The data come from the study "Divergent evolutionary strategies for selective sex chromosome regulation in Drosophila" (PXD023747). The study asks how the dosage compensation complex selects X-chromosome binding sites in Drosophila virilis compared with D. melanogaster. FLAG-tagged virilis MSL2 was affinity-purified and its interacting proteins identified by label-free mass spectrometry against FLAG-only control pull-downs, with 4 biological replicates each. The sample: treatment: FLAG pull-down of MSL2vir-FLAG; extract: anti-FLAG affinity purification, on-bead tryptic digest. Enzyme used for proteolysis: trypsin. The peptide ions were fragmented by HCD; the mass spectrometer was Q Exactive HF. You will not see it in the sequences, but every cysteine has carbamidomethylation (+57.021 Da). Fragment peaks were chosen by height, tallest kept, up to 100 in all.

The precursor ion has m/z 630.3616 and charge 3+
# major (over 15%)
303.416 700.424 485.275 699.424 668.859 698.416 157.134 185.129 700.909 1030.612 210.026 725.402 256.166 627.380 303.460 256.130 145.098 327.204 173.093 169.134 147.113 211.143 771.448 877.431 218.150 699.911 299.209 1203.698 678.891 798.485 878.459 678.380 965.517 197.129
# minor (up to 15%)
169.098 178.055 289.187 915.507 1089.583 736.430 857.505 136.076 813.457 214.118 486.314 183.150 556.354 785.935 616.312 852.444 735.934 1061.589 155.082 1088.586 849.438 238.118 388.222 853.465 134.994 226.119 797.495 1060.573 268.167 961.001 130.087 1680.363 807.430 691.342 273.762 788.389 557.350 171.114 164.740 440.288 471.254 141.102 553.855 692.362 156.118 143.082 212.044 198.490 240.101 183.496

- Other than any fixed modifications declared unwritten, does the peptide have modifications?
  None.

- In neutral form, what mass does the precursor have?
  M = (m/z − 1.00728) × 3 = 1888.063 Da.

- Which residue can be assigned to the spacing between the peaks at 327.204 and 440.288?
  The observed gap, 113.084, agrees with the residue mass of leucine or isoleucine (L/I), 113.084.

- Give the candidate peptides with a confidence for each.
  LAAAILGGVEKIHMPPGSK (99%)

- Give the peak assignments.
  * 147.113 = y1+
* 388.222 = y4+
* 485.275 = y5+
* 616.312 = y6+
* 668.859 = y13++
* 725.402 = y14++
* 185.129 = b2+
* 256.166 = b3+
* 327.204 = b4+
* 440.288 = b5+
* 130.087 = y1-NH3+
* 849.438 = y8-NH3+
* 157.134 = a2+
* 299.209 = a4+
* 214.118 = internal-AAA

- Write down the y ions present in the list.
  y1, y4, y5, y6, y13 and y14.

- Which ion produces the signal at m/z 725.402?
  At m/z 725.402 the ion is y14++, which denotes the last 14 residues (LGGVEKIHMPPGSK), charge 2+.

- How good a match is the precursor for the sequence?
  Since the calculated m/z is 630.3608, the error works out to +1.3 ppm.